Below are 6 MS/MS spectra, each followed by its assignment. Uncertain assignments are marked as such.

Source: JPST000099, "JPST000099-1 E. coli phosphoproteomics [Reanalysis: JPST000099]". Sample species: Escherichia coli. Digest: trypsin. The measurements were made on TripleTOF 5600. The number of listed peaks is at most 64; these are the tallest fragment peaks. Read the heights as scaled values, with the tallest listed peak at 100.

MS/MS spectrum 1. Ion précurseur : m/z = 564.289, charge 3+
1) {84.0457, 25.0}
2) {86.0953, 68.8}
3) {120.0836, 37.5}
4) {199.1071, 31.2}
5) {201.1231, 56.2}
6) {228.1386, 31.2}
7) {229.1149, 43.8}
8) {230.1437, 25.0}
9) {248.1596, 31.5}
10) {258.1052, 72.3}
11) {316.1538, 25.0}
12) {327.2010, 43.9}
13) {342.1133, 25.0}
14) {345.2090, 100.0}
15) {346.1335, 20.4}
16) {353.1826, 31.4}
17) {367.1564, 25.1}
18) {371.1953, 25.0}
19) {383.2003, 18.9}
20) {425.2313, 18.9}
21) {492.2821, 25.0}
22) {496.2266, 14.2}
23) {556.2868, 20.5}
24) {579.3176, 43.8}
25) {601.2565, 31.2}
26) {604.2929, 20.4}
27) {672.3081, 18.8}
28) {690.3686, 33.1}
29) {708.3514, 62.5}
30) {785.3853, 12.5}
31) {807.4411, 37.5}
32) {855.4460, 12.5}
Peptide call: DDLQELAVVESFPTK (90%)
Chemical formula: C75H119N17O27
Calculated monoisotopic mass: 1689.8461 Da
Share of listed intensity explained: 48%
Organism: Escherichia coli
Peak annotations:
1) {84.0457, 25.0} (imm. E-H2O)
2) {86.0953, 68.8} (imm. L/I)
3) {120.0836, 37.5} (imm. F)
4) {199.1071, 31.2} (internal-PT)
5) {201.1231, 56.2} (?)
6) {228.1386, 31.2} (?)
7) {229.1149, 43.8} (?)
8) {230.1437, 25.0} (?)
9) {248.1596, 31.5} (y2)
10) {258.1052, 72.3} (?)
11) {316.1538, 25.0} (a3)
12) {327.2010, 43.9} (y3-H2O)
13) {342.1133, 25.0} (?)
14) {345.2090, 100.0} (y3)
15) {346.1335, 20.4} (?)
16) {353.1826, 31.4} (?)
17) {367.1564, 25.1} (?)
18) {371.1953, 25.0} (?)
19) {383.2003, 18.9} (?)
20) {425.2313, 18.9} (?)
21) {492.2821, 25.0} (y4)
22) {496.2266, 14.2} (?)
23) {556.2868, 20.5} (?)
24) {579.3176, 43.8} (y5)
25) {601.2565, 31.2} (b5)
26) {604.2929, 20.4} (?)
27) {672.3081, 18.8} (?)
28) {690.3686, 33.1} (?)
29) {708.3514, 62.5} (y6)
30) {785.3853, 12.5} (?)
31) {807.4411, 37.5} (?)
32) {855.4460, 12.5} (?)

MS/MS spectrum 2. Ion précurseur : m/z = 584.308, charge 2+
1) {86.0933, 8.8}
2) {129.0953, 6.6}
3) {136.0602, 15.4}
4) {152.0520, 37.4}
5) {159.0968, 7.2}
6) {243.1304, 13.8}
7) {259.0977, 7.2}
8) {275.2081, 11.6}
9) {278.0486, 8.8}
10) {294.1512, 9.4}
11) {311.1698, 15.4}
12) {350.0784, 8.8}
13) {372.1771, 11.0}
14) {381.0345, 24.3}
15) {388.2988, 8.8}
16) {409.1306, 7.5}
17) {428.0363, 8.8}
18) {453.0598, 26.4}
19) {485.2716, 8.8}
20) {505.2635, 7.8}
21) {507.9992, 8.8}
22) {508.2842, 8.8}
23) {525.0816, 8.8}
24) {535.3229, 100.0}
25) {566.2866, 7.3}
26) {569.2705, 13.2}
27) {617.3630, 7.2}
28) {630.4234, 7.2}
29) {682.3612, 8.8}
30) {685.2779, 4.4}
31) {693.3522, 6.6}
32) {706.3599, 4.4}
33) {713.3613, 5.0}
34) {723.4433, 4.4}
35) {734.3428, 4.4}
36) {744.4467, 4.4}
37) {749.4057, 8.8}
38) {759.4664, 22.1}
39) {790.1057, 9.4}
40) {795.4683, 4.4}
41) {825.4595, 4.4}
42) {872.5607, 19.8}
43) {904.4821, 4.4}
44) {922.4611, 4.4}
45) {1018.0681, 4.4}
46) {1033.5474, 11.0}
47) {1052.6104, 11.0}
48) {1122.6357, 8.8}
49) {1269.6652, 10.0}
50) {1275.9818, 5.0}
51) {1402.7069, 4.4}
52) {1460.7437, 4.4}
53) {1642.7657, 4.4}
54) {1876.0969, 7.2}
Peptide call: S[+79.9663]QLEEIIKK (99%)
Chemical formula: C48H87N12O19P
Calculated monoisotopic mass: 1166.5948 Da
Share of listed intensity explained: 36%
Organism: Escherichia coli
Peak annotations:
1) {86.0933, 8.8} (?)
2) {129.0953, 6.6} (?)
3) {136.0602, 15.4} (?)
4) {152.0520, 37.4} (?)
5) {159.0968, 7.2} (?)
6) {243.1304, 13.8} (?)
7) {259.0977, 7.2} (?)
8) {275.2081, 11.6} (y2)
9) {278.0486, 8.8} (b2-H2O)
10) {294.1512, 9.4} (?)
11) {311.1698, 15.4} (b3-H3PO4)
12) {350.0784, 8.8} (?)
13) {372.1771, 11.0} (internal-LEE)
14) {381.0345, 24.3} (?)
15) {388.2988, 8.8} (y3)
16) {409.1306, 7.5} (?)
17) {428.0363, 8.8} (?)
18) {453.0598, 26.4} (?)
19) {485.2716, 8.8} (?)
20) {505.2635, 7.8} (?)
21) {507.9992, 8.8} (?)
22) {508.2842, 8.8} (?)
23) {525.0816, 8.8} (?)
24) {535.3229, 100.0} (precursor-H3PO4^2)
25) {566.2866, 7.3} (?)
26) {569.2705, 13.2} (b5-H3PO4)
27) {617.3630, 7.2} (?)
28) {630.4234, 7.2} (y5)
29) {682.3612, 8.8} (?)
30) {685.2779, 4.4} (?)
31) {693.3522, 6.6} (?)
32) {706.3599, 4.4} (?)
33) {713.3613, 5.0} (?)
34) {723.4433, 4.4} (?)
35) {734.3428, 4.4} (?)
36) {744.4467, 4.4} (?)
37) {749.4057, 8.8} (?)
38) {759.4664, 22.1} (y6)
39) {790.1057, 9.4} (?)
40) {795.4683, 4.4} (?)
41) {825.4595, 4.4} (?)
42) {872.5607, 19.8} (y7)
43) {904.4821, 4.4} (?)
44) {922.4611, 4.4} (?)
45) {1018.0681, 4.4} (?)
46) {1033.5474, 11.0} (?)
47) {1052.6104, 11.0} (?)
48) {1122.6357, 8.8} (?)
49) {1269.6652, 10.0} (?)
50) {1275.9818, 5.0} (?)
51) {1402.7069, 4.4} (?)
52) {1460.7437, 4.4} (?)
53) {1642.7657, 4.4} (?)
54) {1876.0969, 7.2} (?)

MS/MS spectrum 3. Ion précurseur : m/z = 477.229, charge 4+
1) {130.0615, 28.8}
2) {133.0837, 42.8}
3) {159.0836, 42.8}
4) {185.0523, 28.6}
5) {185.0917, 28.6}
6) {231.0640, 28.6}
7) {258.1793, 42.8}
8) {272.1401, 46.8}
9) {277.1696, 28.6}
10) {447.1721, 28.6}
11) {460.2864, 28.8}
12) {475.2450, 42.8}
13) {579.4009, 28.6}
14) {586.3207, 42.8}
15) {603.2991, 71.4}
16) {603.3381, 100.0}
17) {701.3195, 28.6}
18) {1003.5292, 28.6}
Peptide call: DDAGQTLTTDWVQWNR (90%)
Chemical formula: C82H120N24O29
Calculated monoisotopic mass: 1904.8653 Da
Share of listed intensity explained: 30%
Organism: Escherichia coli
Peak annotations:
1) {130.0615, 28.8} (?)
2) {133.0837, 42.8} (?)
3) {159.0836, 42.8} (?)
4) {185.0523, 28.6} (?)
5) {185.0917, 28.6} (?)
6) {231.0640, 28.6} (b2)
7) {258.1793, 42.8} (?)
8) {272.1401, 46.8} (y2-NH3)
9) {277.1696, 28.6} (?)
10) {447.1721, 28.6} (?)
11) {460.2864, 28.8} (?)
12) {475.2450, 42.8} (y3)
13) {579.4009, 28.6} (?)
14) {586.3207, 42.8} (?)
15) {603.2991, 71.4} (y4)
16) {603.3381, 100.0} (?)
17) {701.3195, 28.6} (b7)
18) {1003.5292, 28.6} (?)

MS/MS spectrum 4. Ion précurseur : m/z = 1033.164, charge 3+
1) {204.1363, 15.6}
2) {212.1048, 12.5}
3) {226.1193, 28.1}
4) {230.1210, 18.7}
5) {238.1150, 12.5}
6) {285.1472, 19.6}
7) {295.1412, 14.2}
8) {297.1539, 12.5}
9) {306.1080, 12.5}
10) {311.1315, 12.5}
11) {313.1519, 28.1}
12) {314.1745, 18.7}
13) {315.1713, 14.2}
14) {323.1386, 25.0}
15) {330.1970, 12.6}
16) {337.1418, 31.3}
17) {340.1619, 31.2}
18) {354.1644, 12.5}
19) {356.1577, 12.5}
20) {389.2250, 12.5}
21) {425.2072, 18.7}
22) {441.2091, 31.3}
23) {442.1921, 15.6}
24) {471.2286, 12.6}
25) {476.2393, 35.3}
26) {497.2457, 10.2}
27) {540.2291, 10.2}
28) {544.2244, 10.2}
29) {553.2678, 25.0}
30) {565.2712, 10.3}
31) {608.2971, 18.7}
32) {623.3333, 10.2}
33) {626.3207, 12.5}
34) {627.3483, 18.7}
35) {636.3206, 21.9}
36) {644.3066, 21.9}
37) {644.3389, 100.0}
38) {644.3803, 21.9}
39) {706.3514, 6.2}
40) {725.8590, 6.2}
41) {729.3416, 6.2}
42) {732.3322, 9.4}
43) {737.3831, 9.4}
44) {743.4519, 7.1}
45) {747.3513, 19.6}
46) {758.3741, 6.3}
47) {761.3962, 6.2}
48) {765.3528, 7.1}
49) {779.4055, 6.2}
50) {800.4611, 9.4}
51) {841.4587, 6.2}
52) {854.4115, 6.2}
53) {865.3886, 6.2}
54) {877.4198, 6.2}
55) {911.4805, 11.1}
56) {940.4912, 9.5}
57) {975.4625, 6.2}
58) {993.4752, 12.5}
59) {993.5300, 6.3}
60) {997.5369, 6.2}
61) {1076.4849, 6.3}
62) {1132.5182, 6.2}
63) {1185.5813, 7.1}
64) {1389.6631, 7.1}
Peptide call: NPQPQAQQTTQTTTTAAGSAADQGVPASGQGK (90%)
Chemical formula: C125H205N41O51
Calculated monoisotopic mass: 3096.4708 Da
Share of listed intensity explained: 41%
Organism: Escherichia coli
Peak annotations:
1) {204.1363, 15.6} (y2)
2) {212.1048, 12.5} (b2)
3) {226.1193, 28.1} (?)
4) {230.1210, 18.7} (?)
5) {238.1150, 12.5} (?)
6) {285.1472, 19.6} (?)
7) {295.1412, 14.2} (?)
8) {297.1539, 12.5} (internal-PQA)
9) {306.1080, 12.5} (?)
10) {311.1315, 12.5} (?)
11) {313.1519, 28.1} (internal-PASG)
12) {314.1745, 18.7} (?)
13) {315.1713, 14.2} (y3-NH3)
14) {323.1386, 25.0} (b3-NH3)
15) {330.1970, 12.6} (?)
16) {337.1418, 31.3} (?)
17) {340.1619, 31.2} (b3)
18) {354.1644, 12.5} (?)
19) {356.1577, 12.5} (?)
20) {389.2250, 12.5} (?)
21) {425.2072, 18.7} (?)
22) {441.2091, 31.3} (internal-PASGQ)
23) {442.1921, 15.6} (?)
24) {471.2286, 12.6} (?)
25) {476.2393, 35.3} (y5)
26) {497.2457, 10.2} (?)
27) {540.2291, 10.2} (?)
28) {544.2244, 10.2} (?)
29) {553.2678, 25.0} (?)
30) {565.2712, 10.3} (b5)
31) {608.2971, 18.7} (?)
32) {623.3333, 10.2} (?)
33) {626.3207, 12.5} (y7-H2O)
34) {627.3483, 18.7} (?)
35) {636.3206, 21.9} (b6)
36) {644.3066, 21.9} (?)
37) {644.3389, 100.0} (y7)
38) {644.3803, 21.9} (?)
39) {706.3514, 6.2} (?)
40) {725.8590, 6.2} (?)
41) {729.3416, 6.2} (?)
42) {732.3322, 9.4} (?)
43) {737.3831, 9.4} (?)
44) {743.4519, 7.1} (?)
45) {747.3513, 19.6} (b7-NH3)
46) {758.3741, 6.3} (?)
47) {761.3962, 6.2} (?)
48) {765.3528, 7.1} (?)
49) {779.4055, 6.2} (?)
50) {800.4611, 9.4} (?)
51) {841.4587, 6.2} (?)
52) {854.4115, 6.2} (?)
53) {865.3886, 6.2} (?)
54) {877.4198, 6.2} (?)
55) {911.4805, 11.1} (?)
56) {940.4912, 9.5} (?)
57) {975.4625, 6.2} (b9-H2O)
58) {993.4752, 12.5} (b9)
59) {993.5300, 6.3} (?)
60) {997.5369, 6.2} (?)
61) {1076.4849, 6.3} (?)
62) {1132.5182, 6.2} (?)
63) {1185.5813, 7.1} (y13)
64) {1389.6631, 7.1} (?)

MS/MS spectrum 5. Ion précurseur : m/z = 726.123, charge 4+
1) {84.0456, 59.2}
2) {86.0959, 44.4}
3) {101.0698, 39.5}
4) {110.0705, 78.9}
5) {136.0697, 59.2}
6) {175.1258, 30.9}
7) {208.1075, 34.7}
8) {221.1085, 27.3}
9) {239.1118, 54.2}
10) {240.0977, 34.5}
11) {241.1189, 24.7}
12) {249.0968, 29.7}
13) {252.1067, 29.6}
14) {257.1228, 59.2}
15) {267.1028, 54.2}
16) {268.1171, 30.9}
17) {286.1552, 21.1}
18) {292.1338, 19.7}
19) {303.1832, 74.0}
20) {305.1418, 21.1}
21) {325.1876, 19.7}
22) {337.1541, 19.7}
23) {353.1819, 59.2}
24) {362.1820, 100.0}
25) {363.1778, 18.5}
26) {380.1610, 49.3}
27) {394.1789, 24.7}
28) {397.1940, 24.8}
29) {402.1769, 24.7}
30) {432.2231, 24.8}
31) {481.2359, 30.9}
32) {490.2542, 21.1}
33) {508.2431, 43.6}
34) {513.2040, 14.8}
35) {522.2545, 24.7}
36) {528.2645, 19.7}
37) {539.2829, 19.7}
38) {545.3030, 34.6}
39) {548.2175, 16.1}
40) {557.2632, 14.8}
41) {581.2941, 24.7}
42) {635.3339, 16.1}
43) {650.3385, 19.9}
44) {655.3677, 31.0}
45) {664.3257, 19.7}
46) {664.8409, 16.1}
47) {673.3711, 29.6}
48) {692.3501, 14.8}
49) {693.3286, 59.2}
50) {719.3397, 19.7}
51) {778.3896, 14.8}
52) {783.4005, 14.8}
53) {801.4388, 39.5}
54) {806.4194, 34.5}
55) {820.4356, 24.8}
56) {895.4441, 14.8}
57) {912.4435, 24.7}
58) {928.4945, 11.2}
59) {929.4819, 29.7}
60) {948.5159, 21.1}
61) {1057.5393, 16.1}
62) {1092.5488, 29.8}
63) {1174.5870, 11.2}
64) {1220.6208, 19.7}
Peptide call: HELQGQIAAHNQQIIQYQQQIEQR (90%)
Chemical formula: C124H197N41O40
Calculated monoisotopic mass: 2900.4642 Da
Share of listed intensity explained: 44%
Organism: Escherichia coli
Peak annotations:
1) {84.0456, 59.2} (imm. E-H2O)
2) {86.0959, 44.4} (imm. L/I)
3) {101.0698, 39.5} (imm. Q)
4) {110.0705, 78.9} (imm. H)
5) {136.0697, 59.2} (?)
6) {175.1258, 30.9} (?)
7) {208.1075, 34.7} (?)
8) {221.1085, 27.3} (?)
9) {239.1118, 54.2} (a2)
10) {240.0977, 34.5} (?)
11) {241.1189, 24.7} (?)
12) {249.0968, 29.7} (b2-H2O)
13) {252.1067, 29.6} (?)
14) {257.1228, 59.2} (?)
15) {267.1028, 54.2} (?)
16) {268.1171, 30.9} (?)
17) {286.1552, 21.1} (y2-NH3)
18) {292.1338, 19.7} (?)
19) {303.1832, 74.0} (y2)
20) {305.1418, 21.1} (?)
21) {325.1876, 19.7} (?)
22) {337.1541, 19.7} (?)
23) {353.1819, 59.2} (?)
24) {362.1820, 100.0} (b3-H2O)
25) {363.1778, 18.5} (?)
26) {380.1610, 49.3} (?)
27) {394.1789, 24.7} (?)
28) {397.1940, 24.8} (?)
29) {402.1769, 24.7} (?)
30) {432.2231, 24.8} (y3)
31) {481.2359, 30.9} (?)
32) {490.2542, 21.1} (?)
33) {508.2431, 43.6} (b4)
34) {513.2040, 14.8} (?)
35) {522.2545, 24.7} (?)
36) {528.2645, 19.7} (?)
37) {539.2829, 19.7} (?)
38) {545.3030, 34.6} (y4)
39) {548.2175, 16.1} (?)
40) {557.2632, 14.8} (?)
41) {581.2941, 24.7} (?)
42) {635.3339, 16.1} (?)
43) {650.3385, 19.9} (?)
44) {655.3677, 31.0} (?)
45) {664.3257, 19.7} (b12^2)
46) {664.8409, 16.1} (?)
47) {673.3711, 29.6} (y5)
48) {692.3501, 14.8} (?)
49) {693.3286, 59.2} (b6)
50) {719.3397, 19.7} (b13-H2O^2)
51) {778.3896, 14.8} (?)
52) {783.4005, 14.8} (y6-H2O)
53) {801.4388, 39.5} (?)
54) {806.4194, 34.5} (b7)
55) {820.4356, 24.8} (?)
56) {895.4441, 14.8} (?)
57) {912.4435, 24.7} (y7-NH3)
58) {928.4945, 11.2} (?)
59) {929.4819, 29.7} (y7)
60) {948.5159, 21.1} (?)
61) {1057.5393, 16.1} (?)
62) {1092.5488, 29.8} (y8)
63) {1174.5870, 11.2} (?)
64) {1220.6208, 19.7} (y9)

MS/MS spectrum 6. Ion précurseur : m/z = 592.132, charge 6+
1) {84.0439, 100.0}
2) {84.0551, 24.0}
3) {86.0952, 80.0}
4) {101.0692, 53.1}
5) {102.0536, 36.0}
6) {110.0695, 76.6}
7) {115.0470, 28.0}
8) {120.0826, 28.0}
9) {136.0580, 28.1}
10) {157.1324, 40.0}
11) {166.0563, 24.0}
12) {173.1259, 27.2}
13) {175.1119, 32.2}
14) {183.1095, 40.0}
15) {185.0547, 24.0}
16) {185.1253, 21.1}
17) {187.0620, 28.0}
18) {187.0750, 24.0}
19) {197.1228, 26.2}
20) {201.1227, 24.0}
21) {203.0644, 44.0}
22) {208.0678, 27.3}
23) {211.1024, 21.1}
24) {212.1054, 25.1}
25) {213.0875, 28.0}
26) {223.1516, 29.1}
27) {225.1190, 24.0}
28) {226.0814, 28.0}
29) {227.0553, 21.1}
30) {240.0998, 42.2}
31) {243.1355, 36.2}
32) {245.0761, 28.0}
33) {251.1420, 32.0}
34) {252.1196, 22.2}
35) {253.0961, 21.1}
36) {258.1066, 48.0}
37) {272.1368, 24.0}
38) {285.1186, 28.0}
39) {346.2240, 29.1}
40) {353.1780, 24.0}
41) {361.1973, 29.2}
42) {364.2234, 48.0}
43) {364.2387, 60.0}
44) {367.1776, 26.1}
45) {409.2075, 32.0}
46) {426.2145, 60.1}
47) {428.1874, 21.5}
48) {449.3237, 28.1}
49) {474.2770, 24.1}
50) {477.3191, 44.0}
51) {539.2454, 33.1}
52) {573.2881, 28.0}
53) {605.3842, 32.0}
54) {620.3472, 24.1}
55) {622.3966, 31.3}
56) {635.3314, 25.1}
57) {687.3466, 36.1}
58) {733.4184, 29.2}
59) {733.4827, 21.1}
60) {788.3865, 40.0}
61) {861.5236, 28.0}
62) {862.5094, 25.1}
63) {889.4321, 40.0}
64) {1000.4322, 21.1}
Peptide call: ILHIQQQLAGEQVALSDEVNQSEQTTNFHNR (60%) / something else (40%)
Peak annotations:
1) {84.0439, 100.0} (imm. E-H2O)
2) {84.0551, 24.0} (?)
3) {86.0952, 80.0} (imm. L/I)
4) {101.0692, 53.1} (?)
5) {102.0536, 36.0} (?)
6) {110.0695, 76.6} (imm. H)
7) {115.0470, 28.0} (?)
8) {120.0826, 28.0} (imm. F)
9) {136.0580, 28.1} (?)
10) {157.1324, 40.0} (?)
11) {166.0563, 24.0} (?)
12) {173.1259, 27.2} (?)
13) {175.1119, 32.2} (?)
14) {183.1095, 40.0} (?)
15) {185.0547, 24.0} (?)
16) {185.1253, 21.1} (?)
17) {187.0620, 28.0} (?)
18) {187.0750, 24.0} (?)
19) {197.1228, 26.2} (?)
20) {201.1227, 24.0} (?)
21) {203.0644, 44.0} (?)
22) {208.0678, 27.3} (?)
23) {211.1024, 21.1} (?)
24) {212.1054, 25.1} (?)
25) {213.0875, 28.0} (?)
26) {223.1516, 29.1} (?)
27) {225.1190, 24.0} (?)
28) {226.0814, 28.0} (?)
29) {227.0553, 21.1} (?)
30) {240.0998, 42.2} (?)
31) {243.1355, 36.2} (?)
32) {245.0761, 28.0} (?)
33) {251.1420, 32.0} (?)
34) {252.1196, 22.2} (?)
35) {253.0961, 21.1} (?)
36) {258.1066, 48.0} (?)
37) {272.1368, 24.0} (y2-NH3)
38) {285.1186, 28.0} (?)
39) {346.2240, 29.1} (b3-H2O)
40) {353.1780, 24.0} (?)
41) {361.1973, 29.2} (?)
42) {364.2234, 48.0} (?)
43) {364.2387, 60.0} (b3)
44) {367.1776, 26.1} (?)
45) {409.2075, 32.0} (?)
46) {426.2145, 60.1} (y3)
47) {428.1874, 21.5} (?)
48) {449.3237, 28.1} (a4)
49) {474.2770, 24.1} (?)
50) {477.3191, 44.0} (b4)
51) {539.2454, 33.1} (?)
52) {573.2881, 28.0} (y4)
53) {605.3842, 32.0} (b5)
54) {620.3472, 24.1} (?)
55) {622.3966, 31.3} (?)
56) {635.3314, 25.1} (?)
57) {687.3466, 36.1} (y5)
58) {733.4184, 29.2} (?)
59) {733.4827, 21.1} (?)
60) {788.3865, 40.0} (y6)
61) {861.5236, 28.0} (?)
62) {862.5094, 25.1} (?)
63) {889.4321, 40.0} (y7)
64) {1000.4322, 21.1} (?)